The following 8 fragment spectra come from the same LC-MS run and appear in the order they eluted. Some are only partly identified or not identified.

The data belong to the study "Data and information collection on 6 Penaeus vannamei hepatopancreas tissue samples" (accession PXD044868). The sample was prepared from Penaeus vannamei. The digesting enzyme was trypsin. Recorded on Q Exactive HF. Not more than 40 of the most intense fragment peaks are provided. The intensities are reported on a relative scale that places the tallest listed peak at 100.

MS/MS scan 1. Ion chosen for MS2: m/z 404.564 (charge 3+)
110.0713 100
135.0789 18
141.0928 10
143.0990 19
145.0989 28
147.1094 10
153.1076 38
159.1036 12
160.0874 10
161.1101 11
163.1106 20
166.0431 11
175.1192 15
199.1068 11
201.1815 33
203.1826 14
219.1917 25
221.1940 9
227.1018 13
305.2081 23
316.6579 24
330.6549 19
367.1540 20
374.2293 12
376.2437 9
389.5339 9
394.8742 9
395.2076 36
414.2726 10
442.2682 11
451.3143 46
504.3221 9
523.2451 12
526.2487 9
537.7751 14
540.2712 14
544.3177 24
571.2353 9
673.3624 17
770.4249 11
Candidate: (itraq8)-HPEIQQR
Confidence: good, 95%
Alternative assignments: none found
Ions assigned: 110.0713 -> immonium H, 544.3177 -> y4, 673.3624 -> y5, 175.1192 -> y1, 770.4249 -> y6, 442.2682 -> b1, 414.2726 -> a1

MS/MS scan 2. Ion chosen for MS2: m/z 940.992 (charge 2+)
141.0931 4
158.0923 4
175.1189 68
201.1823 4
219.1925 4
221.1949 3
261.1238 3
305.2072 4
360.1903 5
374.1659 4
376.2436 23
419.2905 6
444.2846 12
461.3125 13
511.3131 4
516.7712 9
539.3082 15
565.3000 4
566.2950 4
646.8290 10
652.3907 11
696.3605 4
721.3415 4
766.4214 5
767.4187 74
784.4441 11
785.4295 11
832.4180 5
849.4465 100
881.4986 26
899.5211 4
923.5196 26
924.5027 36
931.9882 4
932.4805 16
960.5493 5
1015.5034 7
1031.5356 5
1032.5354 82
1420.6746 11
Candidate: (itraq8)-RPSSNADPYVVSER
Confidence: good, 90%
Alternative assignments: none found
Ions assigned: 849.4465 -> y7, 1032.5354 -> b7, 175.1189 -> y1, 932.4805 -> precursor-NH3++, 461.3125 -> b1, 1420.6746 -> y13, 646.8290 -> b9++, 516.7712 -> b7++, 1015.5034 -> b7-NH3, 360.1903 -> int(PYV), 832.4180 -> y7-NH3, 565.3000 -> b8++, 931.9882 -> precursor-H2O++, 696.3605 -> b10++, 158.0923 -> y1-NH3, 374.1659 -> y3-NH3, 261.1238 -> int(PY)

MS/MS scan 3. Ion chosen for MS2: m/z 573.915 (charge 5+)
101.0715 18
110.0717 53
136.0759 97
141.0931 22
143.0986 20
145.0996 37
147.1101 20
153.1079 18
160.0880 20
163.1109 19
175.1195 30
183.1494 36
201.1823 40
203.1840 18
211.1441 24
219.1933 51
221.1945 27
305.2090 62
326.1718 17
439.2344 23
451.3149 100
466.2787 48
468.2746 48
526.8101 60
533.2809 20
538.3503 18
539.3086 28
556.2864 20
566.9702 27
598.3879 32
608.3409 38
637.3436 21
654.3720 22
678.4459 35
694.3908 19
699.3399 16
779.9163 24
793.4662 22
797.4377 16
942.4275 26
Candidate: (itraq8)-EADK(itraq8)YTGGQPLDQQQFK(itraq8)
Confidence: good, 90%
Alternative assignments: none found
Ions assigned: 451.3149 -> y1, 136.0759 -> immonium Y, 305.2090 -> intact tag, 526.8101 -> b4++, 608.3409 -> b5++, 598.3879 -> y2, 779.9163 -> b9++, 101.0715 -> immonium Q, 326.1718 -> int(PLD)

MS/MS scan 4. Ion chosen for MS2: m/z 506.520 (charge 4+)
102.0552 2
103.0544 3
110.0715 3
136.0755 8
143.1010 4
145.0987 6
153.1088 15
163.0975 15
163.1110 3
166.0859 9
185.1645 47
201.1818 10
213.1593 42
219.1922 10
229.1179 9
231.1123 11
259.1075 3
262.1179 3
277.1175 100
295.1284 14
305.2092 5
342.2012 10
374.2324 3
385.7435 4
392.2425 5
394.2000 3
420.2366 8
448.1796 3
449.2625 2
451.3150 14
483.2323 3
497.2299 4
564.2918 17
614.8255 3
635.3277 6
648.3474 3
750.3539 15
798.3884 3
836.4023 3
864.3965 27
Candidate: (itraq8)-DIDFDVEDYRK(itraq8)
Confidence: good, 90%
Alternative assignments: none found
Ions assigned: 451.3150 -> y1, 420.2366 -> b1, 136.0755 -> immonium Y, 305.2092 -> intact tag, 392.2425 -> a1, 385.7435 -> y3++, 648.3474 -> b3, 614.8255 -> y7++, 102.0552 -> immonium E

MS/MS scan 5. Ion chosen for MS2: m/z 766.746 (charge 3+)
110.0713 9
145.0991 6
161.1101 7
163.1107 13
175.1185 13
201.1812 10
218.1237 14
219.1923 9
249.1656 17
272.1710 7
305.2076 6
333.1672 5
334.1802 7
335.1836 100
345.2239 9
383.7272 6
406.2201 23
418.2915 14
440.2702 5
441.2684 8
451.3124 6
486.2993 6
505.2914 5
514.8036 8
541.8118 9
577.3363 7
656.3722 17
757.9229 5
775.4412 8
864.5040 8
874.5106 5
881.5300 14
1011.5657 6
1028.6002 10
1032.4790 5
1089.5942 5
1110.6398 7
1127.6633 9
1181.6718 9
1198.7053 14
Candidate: (itraq8)-LHAASLGQALTC(cam)DPVDGLR
Confidence: good, 90%
Alternative assignments: none found
Ions assigned: 656.3722 -> y6, 418.2915 -> b1, 175.1185 -> y1, 541.8118 -> b8++, 345.2239 -> y3, 110.0713 -> immonium H, 577.3363 -> b9++, 383.7272 -> b5-H2O++, 440.2702 -> b6-H2O++, 1032.4790 -> y9

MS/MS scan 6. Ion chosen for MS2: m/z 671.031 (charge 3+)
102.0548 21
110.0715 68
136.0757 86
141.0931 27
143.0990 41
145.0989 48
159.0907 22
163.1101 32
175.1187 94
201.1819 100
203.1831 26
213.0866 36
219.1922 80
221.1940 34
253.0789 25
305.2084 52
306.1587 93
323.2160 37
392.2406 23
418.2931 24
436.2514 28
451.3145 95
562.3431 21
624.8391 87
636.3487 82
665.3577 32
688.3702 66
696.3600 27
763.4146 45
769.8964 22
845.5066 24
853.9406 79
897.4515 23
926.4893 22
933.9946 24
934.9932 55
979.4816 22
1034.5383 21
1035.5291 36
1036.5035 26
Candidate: (itraq8)-SLEELRVEDYLANR
Confidence: good, 90%
Alternative assignments: none found
Ions assigned: 175.1187 -> y1, 624.8391 -> y10++, 136.0757 -> immonium Y, 636.3487 -> y5, 688.3702 -> b9++, 763.4146 -> b4, 665.3577 -> precursor-NH3+++, 392.2406 -> b1, 979.4816 -> y8, 769.8964 -> b10++, 102.0548 -> immonium E

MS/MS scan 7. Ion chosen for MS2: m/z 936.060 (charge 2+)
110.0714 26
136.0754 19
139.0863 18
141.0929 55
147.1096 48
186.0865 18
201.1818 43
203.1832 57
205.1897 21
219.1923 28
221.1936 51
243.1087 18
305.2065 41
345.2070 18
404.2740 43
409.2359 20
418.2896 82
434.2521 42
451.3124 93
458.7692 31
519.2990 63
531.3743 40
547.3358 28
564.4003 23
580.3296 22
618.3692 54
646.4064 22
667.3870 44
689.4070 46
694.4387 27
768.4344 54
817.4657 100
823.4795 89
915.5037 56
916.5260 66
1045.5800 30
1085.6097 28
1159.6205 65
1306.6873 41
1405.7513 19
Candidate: (itraq8)-EIVSFIAQDIK(itraq8)
Confidence: fair, 75%
Alternative assignments: (itraq8)-IEYLEQLNIK(itraq8) (speculative, 5%); anything else (speculative, 20%)
Ions assigned, assuming the first: 451.3124 -> y1, 434.2521 -> b1, 547.3358 -> b2, 564.4003 -> y2, 646.4064 -> b3

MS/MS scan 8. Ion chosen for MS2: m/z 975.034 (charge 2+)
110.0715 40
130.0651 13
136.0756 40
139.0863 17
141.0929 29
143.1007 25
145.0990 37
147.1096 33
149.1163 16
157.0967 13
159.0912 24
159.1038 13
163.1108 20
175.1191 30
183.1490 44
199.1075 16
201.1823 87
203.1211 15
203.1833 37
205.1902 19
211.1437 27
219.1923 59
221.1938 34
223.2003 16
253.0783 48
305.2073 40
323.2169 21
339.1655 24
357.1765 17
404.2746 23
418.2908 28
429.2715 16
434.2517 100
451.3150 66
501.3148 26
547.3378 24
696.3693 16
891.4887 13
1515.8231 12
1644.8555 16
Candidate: (itraq8)-EIC(cam)LALLESDVNIR
Confidence: good, 90%
Alternative assignments: none found
Ions assigned: 434.2517 -> b1, 175.1191 -> y1, 501.3148 -> y4, 547.3378 -> b2, 1644.8555 -> b12-NH3, 891.4887 -> b5, 1515.8231 -> y13